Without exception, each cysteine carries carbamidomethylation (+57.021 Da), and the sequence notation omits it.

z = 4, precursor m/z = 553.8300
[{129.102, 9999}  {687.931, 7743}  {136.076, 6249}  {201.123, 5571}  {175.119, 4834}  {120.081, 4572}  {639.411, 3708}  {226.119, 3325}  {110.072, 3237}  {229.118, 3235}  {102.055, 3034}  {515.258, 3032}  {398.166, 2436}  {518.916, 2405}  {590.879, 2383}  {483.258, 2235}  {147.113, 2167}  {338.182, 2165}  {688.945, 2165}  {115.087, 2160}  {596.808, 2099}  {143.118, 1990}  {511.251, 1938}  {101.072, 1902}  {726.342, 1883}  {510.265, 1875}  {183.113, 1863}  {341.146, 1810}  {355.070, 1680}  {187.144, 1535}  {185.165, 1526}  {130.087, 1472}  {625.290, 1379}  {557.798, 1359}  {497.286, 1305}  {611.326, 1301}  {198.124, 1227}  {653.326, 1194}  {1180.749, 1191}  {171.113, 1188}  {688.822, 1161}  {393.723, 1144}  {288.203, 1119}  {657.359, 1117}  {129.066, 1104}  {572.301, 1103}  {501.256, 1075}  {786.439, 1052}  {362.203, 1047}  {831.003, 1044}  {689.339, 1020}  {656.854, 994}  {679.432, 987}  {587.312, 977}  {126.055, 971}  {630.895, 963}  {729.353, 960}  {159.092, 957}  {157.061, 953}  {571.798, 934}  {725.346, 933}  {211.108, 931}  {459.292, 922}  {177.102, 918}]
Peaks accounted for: y1 +K = 147.11 | y3 +SQ = 362.20 | y10 = 1180.75 | y10++ = 590.88 | y11++ +P = 639.41 | y12++ +P = 687.93 | b2 +EV = 229.12 | b7 = 725.35 | y1-H2O = 129.10 | y1-NH3 = 130.09 | y11-NH3++ = 630.90 | b2-H2O = 211.11 | a1 = 102.06 | a2 = 201.12 | int(PQD) = 341.15 | int(PQDG) = 398.17 | int(PQDGI) = 511.25 | imm(Q) = 101.07
Possible identities:
1. EVVPQDGIPPPKRPLKVSQK, 90%
Precursor mass error: +7.7 ppm | Bond coverage: 7 of 19 | Protein: Protein virilizer homolog (VIRMA, Q69YN4) | Protein positions: 1664-1683 | Protein's organism: Homo sapiens | Residues whose order the peaks leave open: E1-V2, V3-G7, P11-V17, S18-Q19

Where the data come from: The specimen is from Homo sapiens. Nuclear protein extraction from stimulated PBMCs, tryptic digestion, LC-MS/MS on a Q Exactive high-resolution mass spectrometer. Recorded for this sample: material: peripheral blood mononuclear cells; treatment: inflammatory stimulation; extract: nuclear proteins; method: Q Exactive LC-MS/MS. Proteins were digested with trypsin. Ions fragmented via HCD.